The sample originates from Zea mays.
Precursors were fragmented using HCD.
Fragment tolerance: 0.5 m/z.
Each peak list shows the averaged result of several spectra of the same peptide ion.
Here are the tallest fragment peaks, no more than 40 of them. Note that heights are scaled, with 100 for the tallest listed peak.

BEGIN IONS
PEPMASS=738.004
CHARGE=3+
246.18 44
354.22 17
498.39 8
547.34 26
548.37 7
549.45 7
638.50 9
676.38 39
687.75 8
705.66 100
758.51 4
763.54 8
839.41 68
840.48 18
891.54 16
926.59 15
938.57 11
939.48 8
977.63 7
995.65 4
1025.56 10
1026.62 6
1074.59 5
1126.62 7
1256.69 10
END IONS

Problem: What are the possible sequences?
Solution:
1. GVIELHNYC(cam)TSVYEEGDAR (99%)

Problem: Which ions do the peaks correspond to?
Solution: y7+ 839.41, y2+ 246.18, y6+ 676.38, y5+ 547.34, y7+ M+1 840.48, b8+ 926.59, y8+ 938.57, y9+ 1025.56, b11-H2O+ 1256.69, b7+ 763.54, b12++ 687.75, y8+ M+1 939.48, y10+ 1126.62, y5+ M+1 548.37, y9+ M+1 1026.62